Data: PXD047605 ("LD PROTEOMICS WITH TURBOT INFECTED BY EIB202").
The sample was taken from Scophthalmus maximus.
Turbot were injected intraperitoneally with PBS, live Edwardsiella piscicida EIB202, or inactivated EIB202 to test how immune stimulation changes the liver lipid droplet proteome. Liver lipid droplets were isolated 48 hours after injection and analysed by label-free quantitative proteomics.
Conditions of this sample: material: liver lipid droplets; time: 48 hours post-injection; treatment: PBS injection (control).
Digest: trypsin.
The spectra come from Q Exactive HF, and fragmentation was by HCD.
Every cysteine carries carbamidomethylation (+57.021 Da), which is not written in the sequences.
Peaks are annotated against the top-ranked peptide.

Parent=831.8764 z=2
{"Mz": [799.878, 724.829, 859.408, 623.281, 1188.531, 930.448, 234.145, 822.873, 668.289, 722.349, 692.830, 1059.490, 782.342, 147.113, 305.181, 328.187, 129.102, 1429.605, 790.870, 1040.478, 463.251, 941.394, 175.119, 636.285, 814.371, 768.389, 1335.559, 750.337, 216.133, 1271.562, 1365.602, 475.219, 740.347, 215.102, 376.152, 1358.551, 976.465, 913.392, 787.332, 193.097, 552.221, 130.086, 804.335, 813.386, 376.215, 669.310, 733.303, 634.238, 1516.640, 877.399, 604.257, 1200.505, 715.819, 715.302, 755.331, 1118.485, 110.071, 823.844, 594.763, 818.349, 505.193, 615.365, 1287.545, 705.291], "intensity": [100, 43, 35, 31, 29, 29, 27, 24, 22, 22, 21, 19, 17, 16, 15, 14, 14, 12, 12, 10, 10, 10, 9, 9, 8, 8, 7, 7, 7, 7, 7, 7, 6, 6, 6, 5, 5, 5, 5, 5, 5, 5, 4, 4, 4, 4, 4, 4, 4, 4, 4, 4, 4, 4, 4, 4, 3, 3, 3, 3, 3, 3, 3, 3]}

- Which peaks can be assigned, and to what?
  147.113 is y1 | 234.145 is y2 | 305.181 is y3 | 376.215 is y4 | 463.251 is y5 | 623.281 is y6 | 722.349 is y7 | 859.408 is y8 | 930.448 is y9 | 1059.490 is y10 | 1188.531 is y11 | 594.763 is y11 2+ | 1335.559 is y12 | 668.289 is y12 2+ | 724.829 is y13 2+ | 782.342 is y14 2+ | 215.102 is b2 | 328.187 is b3 | 475.219 is b4 | 604.257 is b5 | 733.303 is b6 | 804.335 is b7 | 941.394 is b8 | 1040.478 is b9 | 1200.505 is b10 | 1287.545 is b11 | 1358.551 is b12 | 1429.605 is b13 | 715.302 is b13 2+ | 1516.640 is b14 | 129.102 is y1-H2O | 130.086 is y1-NH3 | 216.133 is y2-H2O | 1271.562 is y12-CH4SO | 636.285 is y12-CH4SO 2+ | 692.830 is y13-CH4SO 2+ | 715.819 is y13-H2O 2+ | 750.337 is y14-CH4SO 2+ | 669.310 is b6-CH4SO | 740.347 is b7-CH4SO | 877.399 is b8-CH4SO | 1365.602 is b13-CH4SO | 799.878 is p-CH4SO 2+ | 822.873 is p-H2O 2+ | 376.152 is DLM[Oxidation] internal | 505.193 is DLM[Oxidation]E internal | 110.071 is imm. H

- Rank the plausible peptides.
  {"VDLM[Oxidation]EEAHVCSAASK": 0.99}

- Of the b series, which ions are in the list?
  b2, b3, b4, b5, b6, b7, b8, b9, b10, b11, b12, b13 and b14.